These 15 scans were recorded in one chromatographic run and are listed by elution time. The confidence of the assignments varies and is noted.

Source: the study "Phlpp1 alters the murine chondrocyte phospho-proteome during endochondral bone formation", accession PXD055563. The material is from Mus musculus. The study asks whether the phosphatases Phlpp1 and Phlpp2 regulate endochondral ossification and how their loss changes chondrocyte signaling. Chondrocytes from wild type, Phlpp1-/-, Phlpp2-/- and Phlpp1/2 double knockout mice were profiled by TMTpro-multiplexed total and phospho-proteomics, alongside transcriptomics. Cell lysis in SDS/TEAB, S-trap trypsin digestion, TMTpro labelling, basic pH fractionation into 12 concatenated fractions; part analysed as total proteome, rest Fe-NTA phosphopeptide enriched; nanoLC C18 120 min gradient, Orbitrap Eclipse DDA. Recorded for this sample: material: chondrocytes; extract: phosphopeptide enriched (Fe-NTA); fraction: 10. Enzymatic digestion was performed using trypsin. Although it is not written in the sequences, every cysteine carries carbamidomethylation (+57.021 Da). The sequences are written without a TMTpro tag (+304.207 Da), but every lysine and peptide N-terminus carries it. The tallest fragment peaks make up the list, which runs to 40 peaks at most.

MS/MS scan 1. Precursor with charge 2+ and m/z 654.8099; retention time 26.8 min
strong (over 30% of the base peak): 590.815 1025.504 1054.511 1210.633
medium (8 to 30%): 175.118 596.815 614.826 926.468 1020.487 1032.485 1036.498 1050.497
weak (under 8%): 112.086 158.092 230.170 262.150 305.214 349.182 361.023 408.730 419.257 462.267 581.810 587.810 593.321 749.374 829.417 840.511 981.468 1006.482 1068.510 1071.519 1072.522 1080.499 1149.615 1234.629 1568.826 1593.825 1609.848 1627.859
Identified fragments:
mz,ion
175.118,y1
262.150,y2
349.182,y3
462.267,y4
419.257,b1
593.321,b3
158.092,y1-NH3
749.374,b5-H3PO4
112.086,imm. R-NH3
305.214,cleaved tag
Top hit: NSSSS(ph)LSSR (low, 50%); alternatively NSSS(ph)SLSSR (very low, 35%)
Observed mass: 1307.605 Da

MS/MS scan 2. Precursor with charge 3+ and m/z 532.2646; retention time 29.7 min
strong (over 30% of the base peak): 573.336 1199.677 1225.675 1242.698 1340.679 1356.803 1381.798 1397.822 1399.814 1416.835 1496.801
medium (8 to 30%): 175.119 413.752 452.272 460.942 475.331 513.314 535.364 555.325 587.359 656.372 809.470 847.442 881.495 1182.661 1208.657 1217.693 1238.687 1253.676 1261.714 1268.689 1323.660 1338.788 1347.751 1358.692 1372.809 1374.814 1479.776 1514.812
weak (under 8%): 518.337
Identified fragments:
mz,ion
175.119,y1
573.336,y5
518.337,b2
555.325,y5-H2O
656.372,y6-H3PO4
587.359,b3-H3PO4
Top hit: GRS(ph)RT(ph)PLTSR (fairly high, 90%)
Modifications: phosphorylation on S3 and phosphorylation on T5 | Cleavages seen: 3 of 9 | Observed mass: 1593.772 Da

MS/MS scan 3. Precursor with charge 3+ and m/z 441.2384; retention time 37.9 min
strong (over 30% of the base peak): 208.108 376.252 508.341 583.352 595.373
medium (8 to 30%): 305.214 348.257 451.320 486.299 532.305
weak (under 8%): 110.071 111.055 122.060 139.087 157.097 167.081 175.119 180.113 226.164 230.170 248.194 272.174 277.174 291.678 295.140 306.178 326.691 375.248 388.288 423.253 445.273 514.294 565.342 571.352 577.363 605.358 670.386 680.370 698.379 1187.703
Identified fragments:
mz,ion
451.320,y1
226.164,y1++
508.341,y2
595.373,y3
376.252,b1
577.363,y3-H2O
445.273,b2-H2O
532.305,b3-H3PO4
348.257,a1
305.214,cleaved tag
Top hit: ASS(ph)PSGK (medium, 75%); alternatively AS(ph)SPSGK (very low, 25%)
Observed mass: 1320.693 Da

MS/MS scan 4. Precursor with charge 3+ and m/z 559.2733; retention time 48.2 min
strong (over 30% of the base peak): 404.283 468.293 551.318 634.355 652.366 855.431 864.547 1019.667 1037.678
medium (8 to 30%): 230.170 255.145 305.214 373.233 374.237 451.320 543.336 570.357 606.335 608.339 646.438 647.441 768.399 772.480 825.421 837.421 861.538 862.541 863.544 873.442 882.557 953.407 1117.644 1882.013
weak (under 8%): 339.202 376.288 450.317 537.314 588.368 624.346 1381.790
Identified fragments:
mz,ion
468.293,y4
953.407,y9
404.283,b1
551.318,b2
652.366,b3
255.145,y2-NH3
537.314,y5-H3PO4
624.346,y6-H3PO4
768.399,y8-H3PO4
855.431,y9-H3PO4
588.368,b3-CH4SO
634.355,b3-H2O
376.288,a1
305.214,cleaved tag
Top hit: VM(ox)TASGSSS(ph)PVPR (medium, 80%); alternatively VM(ox)TASGSS(ph)SPVPR (very low, 10%); alternatively VM(ox)TASGS(ph)SSPVPR (very low, 5%)
Observed mass: 1674.798 Da

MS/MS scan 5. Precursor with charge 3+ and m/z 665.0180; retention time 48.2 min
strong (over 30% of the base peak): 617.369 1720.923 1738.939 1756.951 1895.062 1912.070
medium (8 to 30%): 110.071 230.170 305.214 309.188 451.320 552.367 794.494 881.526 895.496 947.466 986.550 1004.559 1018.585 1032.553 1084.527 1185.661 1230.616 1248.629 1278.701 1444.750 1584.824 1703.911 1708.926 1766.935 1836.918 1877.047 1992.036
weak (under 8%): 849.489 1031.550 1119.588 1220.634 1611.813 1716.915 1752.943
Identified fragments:
mz,ion
451.320,y1
552.367,y2
794.494,y4
881.526,y5
1018.585,y6
1278.701,y8
617.369,b3-H3PO4
309.188,b3-H3PO4++
1230.616,b8-H3PO4
1444.750,b10-H3PO4
110.071,imm. H
305.214,cleaved tag
Top hit: RSS(ph)PYHSELTK (fairly high, 85%); alternatively RS(ph)SPYHSELTK (very low, 15%)
Modifications: phosphorylation on S3 | Cleavages seen: 6 of 10 | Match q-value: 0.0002 | Observed mass: 1992.032 Da

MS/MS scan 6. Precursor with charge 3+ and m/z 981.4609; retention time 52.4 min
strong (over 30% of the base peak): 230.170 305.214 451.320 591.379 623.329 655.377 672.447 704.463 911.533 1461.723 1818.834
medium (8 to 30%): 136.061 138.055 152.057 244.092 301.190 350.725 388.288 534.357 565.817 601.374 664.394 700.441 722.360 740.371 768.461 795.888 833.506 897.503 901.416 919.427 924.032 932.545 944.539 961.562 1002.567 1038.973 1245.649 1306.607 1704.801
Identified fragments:
mz,ion
451.320,y1
655.377,y3
768.461,y4
897.503,y5
534.357,y2-CH4SO
591.379,y3-CH4SO
704.463,y4-CH4SO
833.506,y5-CH4SO
961.562,y6-CH4SO
601.374,b3-H3PO4
301.190,b3-H3PO4++
700.441,b4-H3PO4
350.725,b4-H3PO4++
1002.567,b7-H3PO4
565.817,b8-H3PO4++
1245.649,b9-H3PO4
623.329,b9-H3PO4++
1461.723,b11-H3PO4
795.888,b12-H3PO4++
1704.801,b13-H3PO4
1038.973,b16-H3PO4++
244.092,int QD
305.214,cleaved tag
Top hit: RAS(ph)VSTNQDTDENDQELGM(ox)K (high, 99%)
Modifications: phosphorylation on S3 and oxidation on M19 | Cleavages seen: 4 of 19 | Observed mass: 2941.361 Da

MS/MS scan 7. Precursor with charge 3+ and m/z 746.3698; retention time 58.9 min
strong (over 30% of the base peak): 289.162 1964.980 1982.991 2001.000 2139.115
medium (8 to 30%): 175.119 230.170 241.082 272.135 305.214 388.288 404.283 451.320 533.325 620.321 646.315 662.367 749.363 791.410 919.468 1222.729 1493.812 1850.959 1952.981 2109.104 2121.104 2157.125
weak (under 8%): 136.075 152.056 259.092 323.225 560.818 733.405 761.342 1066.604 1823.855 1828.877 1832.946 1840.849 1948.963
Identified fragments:
mz,ion
175.119,y1
289.162,y2
646.315,y5
761.342,y6
620.321,b3
733.405,b4
1222.729,b6
272.135,y2-NH3
1493.812,b9-H3PO4
1850.959,b12-H3PO4
305.214,cleaved tag
Top hit: GEELGKSS(ph)DLEDNR (low, 55%); alternatively GEELGKS(ph)SDLEDNR (low, 45%)
Observed mass: 2236.088 Da

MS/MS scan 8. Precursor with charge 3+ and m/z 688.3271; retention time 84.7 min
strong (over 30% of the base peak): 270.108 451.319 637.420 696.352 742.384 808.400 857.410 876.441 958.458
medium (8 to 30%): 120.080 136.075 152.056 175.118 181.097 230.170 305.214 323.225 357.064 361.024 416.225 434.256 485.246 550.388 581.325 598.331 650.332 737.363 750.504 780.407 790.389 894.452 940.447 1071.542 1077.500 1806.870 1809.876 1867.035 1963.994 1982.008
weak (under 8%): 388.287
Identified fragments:
mz,ion
175.118,y1
416.225,y4
434.256,b1
581.325,b2
696.352,b3
894.452,b5
485.246,y5-H3PO4
598.331,y6-H3PO4
742.384,y8-H3PO4
857.410,y9-H3PO4
958.458,y10-H3PO4
1071.542,y11-H3PO4
876.441,b5-H2O
120.080,imm. F
305.214,cleaved tag
Top hit: EFDPTITDGSLS(ph)GPSR (fairly high, 95%)
Modifications: phosphorylation on S12 | Cleavages seen: 6 of 15 | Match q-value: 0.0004 | Observed mass: 2061.959 Da

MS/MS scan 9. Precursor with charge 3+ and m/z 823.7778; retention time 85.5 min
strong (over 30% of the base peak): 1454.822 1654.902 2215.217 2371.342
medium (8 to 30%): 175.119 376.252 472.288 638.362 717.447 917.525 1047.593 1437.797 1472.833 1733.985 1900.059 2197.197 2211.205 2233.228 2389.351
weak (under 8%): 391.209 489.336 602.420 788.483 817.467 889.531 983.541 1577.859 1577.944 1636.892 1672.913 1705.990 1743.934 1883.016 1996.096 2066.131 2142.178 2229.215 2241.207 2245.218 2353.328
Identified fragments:
mz,ion
175.119,y1
472.288,y4
376.252,b1
489.336,b2
602.420,b3
717.447,b4
788.483,b5
917.525,b6
1733.985,b14
638.362,y6-H3PO4
1047.593,y10-H3PO4
1454.822,y14-H3PO4
1654.902,y16-H3PO4
1883.016,y18-H3PO4
1996.096,y19-H3PO4
1900.059,b16-H3PO4
889.531,a6
1705.990,a14
Top hit: AILDAEPGPRPALQPS(ph)PSIR (high, 99%)
Modifications: phosphorylation on S16 | Cleavages seen: 9 of 19 | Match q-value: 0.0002 | Observed mass: 2468.312 Da

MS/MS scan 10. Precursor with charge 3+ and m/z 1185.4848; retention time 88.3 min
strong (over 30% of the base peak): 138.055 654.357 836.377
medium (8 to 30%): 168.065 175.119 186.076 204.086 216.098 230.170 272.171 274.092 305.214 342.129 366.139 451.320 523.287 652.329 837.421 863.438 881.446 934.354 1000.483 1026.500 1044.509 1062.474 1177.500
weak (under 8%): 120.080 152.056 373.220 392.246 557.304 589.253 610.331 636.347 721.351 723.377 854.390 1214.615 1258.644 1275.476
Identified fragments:
mz,ion
175.119,y1
272.171,y2
373.220,y3
557.304,y5
654.357,y6
392.246,b1
523.287,b2
652.329,b3
934.354,b5
1275.476,b8
636.347,y6-H2O
723.377,y7-H3PO4
881.446,y9-H3PO4
1044.509,y10-H3PO4
1258.644,y12-H3PO4
721.351,b4-H3PO4
836.377,b5-H3PO4
1062.474,b7-H3PO4
1177.500,b8-H3PO4
216.098,int TN
342.129,int DPE
120.080,imm. F
305.214,cleaved tag
Top hit: SMES(ph)DPEDFSDETNTETLYGTS(ph)PPSTPR (high, 98%)
Modifications: phosphorylation on S4 and phosphorylation on S22 | Cleavages seen: 10 of 27 | Observed mass: 3553.433 Da

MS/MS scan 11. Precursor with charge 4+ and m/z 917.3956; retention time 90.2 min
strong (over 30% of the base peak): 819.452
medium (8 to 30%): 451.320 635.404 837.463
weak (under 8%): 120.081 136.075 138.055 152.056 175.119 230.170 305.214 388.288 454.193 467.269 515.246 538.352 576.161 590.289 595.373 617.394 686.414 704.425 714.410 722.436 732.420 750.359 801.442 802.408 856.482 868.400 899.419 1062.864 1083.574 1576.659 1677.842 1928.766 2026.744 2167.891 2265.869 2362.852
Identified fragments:
mz,ion
451.320,y1
538.352,y2
595.373,y3
856.482,y6
750.359,b4
1062.864,b15++
1083.574,y9-H2O
2026.744,b15-H3PO4
120.081,imm. F
305.214,cleaved tag
Top hit: DSQDTS(ph)AEQS(ph)DHDDEVASLASASGGFGSK (very low, 15%); alternatively DSQDT(ph)SAEQS(ph)DHDDEVASLASASGGFGSK (very low, 15%); alternatively DSQDT(ph)S(ph)AEQSDHDDEVASLASASGGFGSK (very low, 10%)
Observed mass: 3665.553 Da

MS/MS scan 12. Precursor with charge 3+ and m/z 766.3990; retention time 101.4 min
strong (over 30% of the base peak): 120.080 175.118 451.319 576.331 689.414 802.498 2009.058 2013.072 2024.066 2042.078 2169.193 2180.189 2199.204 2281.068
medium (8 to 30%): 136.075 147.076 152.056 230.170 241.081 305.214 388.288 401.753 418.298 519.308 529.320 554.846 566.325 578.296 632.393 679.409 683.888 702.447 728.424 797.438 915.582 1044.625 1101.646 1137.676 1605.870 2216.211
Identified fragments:
mz,ion
175.118,y1
529.320,y4
576.331,b3
689.414,b4
802.498,b5
915.582,b6
1044.625,b7
1101.646,b8
578.296,y11-H3PO4++
305.214,cleaved tag
Top hit: GVDLLLEGVQGESS(ph)PTRR (medium, 70%); alternatively GVDLLLEGVQGES(ph)SPTRR (very low, 20%)
Observed mass: 2296.175 Da

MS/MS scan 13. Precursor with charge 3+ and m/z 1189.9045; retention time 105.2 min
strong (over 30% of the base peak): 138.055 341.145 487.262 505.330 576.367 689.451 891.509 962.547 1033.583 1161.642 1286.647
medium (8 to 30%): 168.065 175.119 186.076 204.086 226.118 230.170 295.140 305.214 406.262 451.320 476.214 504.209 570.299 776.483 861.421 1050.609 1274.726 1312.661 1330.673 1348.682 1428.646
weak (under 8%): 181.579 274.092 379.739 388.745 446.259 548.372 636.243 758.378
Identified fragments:
mz,ion
175.119,y1
487.262,y5
1428.646,y14
406.262,b1
505.330,b2
576.367,b3
689.451,b4
776.483,b5
891.509,b6
962.547,b7
1033.583,b8
1161.642,b9
1274.726,b10
570.299,y6-H3PO4
758.378,y8-H3PO4
1330.673,y14-H3PO4
548.372,a3
226.118,int PQ
341.145,int PQD
504.209,int PQDY
305.214,cleaved tag
Top hit: TVAISDAAQLPQDYCTTPGGTLFSTT(ph)PGGTR (fairly high, 95%)
Modifications: phosphorylation on T26 | Cleavages seen: 13 of 30 | Observed mass: 3566.692 Da

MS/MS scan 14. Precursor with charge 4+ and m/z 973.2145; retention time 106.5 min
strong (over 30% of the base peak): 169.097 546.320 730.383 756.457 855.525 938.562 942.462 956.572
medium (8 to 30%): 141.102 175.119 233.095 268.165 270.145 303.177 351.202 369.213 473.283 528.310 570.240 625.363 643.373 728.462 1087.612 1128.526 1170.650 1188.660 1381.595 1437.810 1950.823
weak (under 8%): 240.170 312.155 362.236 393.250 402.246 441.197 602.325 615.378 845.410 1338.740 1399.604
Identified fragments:
mz,ion
175.119,y1
303.177,y2
402.246,y3
473.283,y4
602.325,y5
730.383,y6
845.410,y7
942.462,y8
1128.526,y10
362.236,b1
546.320,b3
643.373,b4
756.457,b5
855.525,b6
956.572,b7
1087.612,b8
1188.660,b9
1399.604,y13-H3PO4
528.310,b3-H2O
625.363,b4-H2O
938.562,b7-H2O
1170.650,b9-H2O
1338.740,b11-H2O
1437.810,b12-H2O
615.378,a4
728.462,a5
141.102,int PA-CO
169.097,int PA
233.095,int TM
268.165,int PAV
270.145,int TPA
312.155,int PVD
369.213,int TPAV
441.197,int PVDE
570.240,int PVDEE
Top hit: GPSPLVTMTPAVPAVTPVDEESS(ph)DGEPDQEAVQR (very low, 35%); alternatively GPSPLVTMTPAVPAVTPVDEES(ph)SDGEPDQEAVQR (very low, 30%); alternatively GPSPLVTMT(ph)PAVPAVTPVDEESSDGEPDQEAVQR (very low, 20%); alternatively GPSPLVTMTPAVPAVT(ph)PVDEESSDGEPDQEAVQR (very low, 15%)
Observed mass: 3888.829 Da

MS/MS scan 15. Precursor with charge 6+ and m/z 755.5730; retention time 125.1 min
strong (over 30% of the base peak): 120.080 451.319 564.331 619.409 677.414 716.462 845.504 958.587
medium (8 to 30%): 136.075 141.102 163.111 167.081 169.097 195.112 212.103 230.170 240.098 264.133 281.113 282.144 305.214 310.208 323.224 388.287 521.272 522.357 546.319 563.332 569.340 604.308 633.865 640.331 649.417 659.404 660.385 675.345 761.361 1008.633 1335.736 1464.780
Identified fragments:
mz,ion
451.319,y1
522.357,y2
619.409,y3
310.208,y3++
716.462,y4
563.332,y8++
660.385,y10++
564.331,b3
677.414,b4
845.504,b6
958.587,b7
546.319,b3-H2O
659.404,b4-H2O
649.417,a4
141.102,int PA-CO
169.097,int PA
195.112,int PP
212.103,int PN
264.133,int PPS-H2O
282.144,int PPS
604.308,int PPPPSQ
120.080,imm. F
305.214,cleaved tag
Top hit: TASLPAIPNPFPELTGAAPGS(ph)PPSVAPSSLPPPPSQPPAK (low, 50%); alternatively TASLPAIPNPFPELTGAAPGSPPSVAPSS(ph)LPPPPSQPPAK (very low, 10%); alternatively TASLPAIPNPFPELTGAAPGSPPS(ph)VAPSSLPPPPSQPPAK (very low, 10%); alternatively TASLPAIPNPFPELTGAAPGSPPSVAPS(ph)SLPPPPSQPPAK (very low, 10%)
Observed mass: 4527.394 Da